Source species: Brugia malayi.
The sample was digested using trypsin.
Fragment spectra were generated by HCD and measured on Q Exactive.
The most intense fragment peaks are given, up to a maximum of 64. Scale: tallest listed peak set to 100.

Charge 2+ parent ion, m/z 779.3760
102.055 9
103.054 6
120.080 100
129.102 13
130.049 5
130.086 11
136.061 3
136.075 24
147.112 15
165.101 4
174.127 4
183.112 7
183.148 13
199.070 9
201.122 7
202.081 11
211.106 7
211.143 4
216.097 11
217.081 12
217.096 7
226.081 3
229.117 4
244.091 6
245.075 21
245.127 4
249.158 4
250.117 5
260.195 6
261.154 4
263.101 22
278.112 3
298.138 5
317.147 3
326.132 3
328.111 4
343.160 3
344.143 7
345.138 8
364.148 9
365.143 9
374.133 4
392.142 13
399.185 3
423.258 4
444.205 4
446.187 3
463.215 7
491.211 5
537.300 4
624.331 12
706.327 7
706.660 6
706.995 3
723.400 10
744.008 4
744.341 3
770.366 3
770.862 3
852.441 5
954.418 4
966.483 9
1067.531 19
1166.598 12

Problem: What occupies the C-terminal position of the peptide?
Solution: K, that is, lysine.

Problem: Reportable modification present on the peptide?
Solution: Yes. What should be reported: deamidation on N2.

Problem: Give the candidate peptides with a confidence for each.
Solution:
- FN(deam)EVTNEVSNYIK, firm, 98%

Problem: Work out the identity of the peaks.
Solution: 102.06: imm(E), 120.08: imm(F), 129.10: y1-H2O, 130.09: y1-NH3, 136.08: imm(Y), 147.11: y1, 183.11: internal-VT-H2O, 201.12: internal-VT, 202.08: internal-SN, 211.11: internal-EV-H2O, 216.10: internal-TN, 217.08: internal-N(deam)E-CO, 226.08: internal-NE-H2O, 229.12: internal-EV, 244.09: internal-NE, 245.08: internal-N(deam)E, 250.12: internal-NY-CO, 260.20: y2, 263.10: b2, 278.11: internal-NY, 326.13: internal-N(deam)EV-H2O, 343.16: internal-NEV, 344.14: internal-N(deam)EV, 345.14: internal-TNE, 364.15: a3, 365.14: internal-SNY, 374.13: b3-H2O, 392.14: b3, 423.26: y3, 444.21: internal-EVTN, 463.22: a4, 491.21: b4, 537.30: y4, 624.33: y5, 723.40: y6, 770.37: prec-H2O++, 770.86: prec-NH3++, 852.44: y7, 966.48: y8, 1067.53: y9, 1166.60: y10